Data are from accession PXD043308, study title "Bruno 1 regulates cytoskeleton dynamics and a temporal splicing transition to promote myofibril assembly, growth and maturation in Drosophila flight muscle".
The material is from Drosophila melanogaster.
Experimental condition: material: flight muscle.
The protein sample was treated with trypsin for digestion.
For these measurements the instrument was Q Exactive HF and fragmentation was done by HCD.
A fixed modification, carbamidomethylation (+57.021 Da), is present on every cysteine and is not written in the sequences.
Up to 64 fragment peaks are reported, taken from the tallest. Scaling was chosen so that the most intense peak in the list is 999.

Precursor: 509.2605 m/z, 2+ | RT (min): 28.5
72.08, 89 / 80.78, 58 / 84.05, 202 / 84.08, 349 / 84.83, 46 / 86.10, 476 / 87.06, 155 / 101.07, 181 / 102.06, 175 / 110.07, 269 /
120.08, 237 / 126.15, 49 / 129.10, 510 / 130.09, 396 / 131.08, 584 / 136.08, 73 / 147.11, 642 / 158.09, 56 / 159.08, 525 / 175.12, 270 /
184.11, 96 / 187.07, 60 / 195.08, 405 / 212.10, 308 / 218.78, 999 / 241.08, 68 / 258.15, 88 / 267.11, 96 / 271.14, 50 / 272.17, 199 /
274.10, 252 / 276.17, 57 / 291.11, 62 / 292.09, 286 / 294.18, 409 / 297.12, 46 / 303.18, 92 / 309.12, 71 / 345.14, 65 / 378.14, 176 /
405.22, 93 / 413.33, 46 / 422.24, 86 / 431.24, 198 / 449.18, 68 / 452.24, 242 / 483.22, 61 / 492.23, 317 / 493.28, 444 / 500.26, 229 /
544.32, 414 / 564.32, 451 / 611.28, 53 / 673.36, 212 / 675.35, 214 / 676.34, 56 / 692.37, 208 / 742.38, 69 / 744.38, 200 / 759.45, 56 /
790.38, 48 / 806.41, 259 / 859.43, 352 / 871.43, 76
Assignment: NPNQAAQFK
Confidence in the match: very high
Also possible: none close
Molecular formula: C44H68N14O14
Calculated mass: 1016.5039 Da
Error: +2.5 ppm
Bond coverage: 8 of 8
Protein's organism: Drosophila melanogaster
Measured neutral mass: 1016.506 Da
Residues the ladder does not order: none
Ion assignments:
72.08, 89 ? / 80.78, 58 ? / 84.05, 202 immonium Q-17 / 84.08, 349 immonium K-17 / 84.83, 46 ? / 86.10, 476 ? / 87.06, 155 a1 / 101.07, 181 immonium Q / 102.06, 175 ? / 110.07, 269 ? /
120.08, 237 immonium F / 126.15, 49 ? / 129.10, 510 y1-18 / 130.09, 396 y1-17 / 131.08, 584 ? / 136.08, 73 ? / 147.11, 642 y1 / 158.09, 56 ? / 159.08, 525 ? / 175.12, 270 ? /
184.11, 96 a2 / 187.07, 60 ? / 195.08, 405 b2-17 / 212.10, 308 b2 / 218.78, 999 ? / 241.08, 68 ? / 258.15, 88 ? / 267.11, 96 ? / 271.14, 50 int QAA / 272.17, 199 ? /
274.10, 252 ? / 276.17, 57 y2-18 / 291.11, 62 ? / 292.09, 286 ? / 294.18, 409 y2 / 297.12, 46 ? / 303.18, 92 ? / 309.12, 71 b3-17 / 345.14, 65 ? / 378.14, 176 ? /
405.22, 93 y3-17 / 413.33, 46 ? / 422.24, 86 y3 / 431.24, 198 ? / 449.18, 68 ? / 452.24, 242 y8^2 / 483.22, 61 ? / 492.23, 317 ? / 493.28, 444 y4 / 500.26, 229 precursor-18^2 /
544.32, 414 ? / 564.32, 451 y5 / 611.28, 53 ? / 673.36, 212 ? / 675.35, 214 y6-17 / 676.34, 56 ? / 692.37, 208 y6 / 742.38, 69 ? / 744.38, 200 ? / 759.45, 56 ? /
790.38, 48 ? / 806.41, 259 y7 / 859.43, 352 ? / 871.43, 76 ?
Probable second peptide in the scan: SADAELQQR, 2+, precursor 509.25. Ions: b2 159.08, y1 175.12, b3 274.10, y2 303.18, b4 345.14, y3 431.24, y4 544.32, y5 673.36, y7 859.43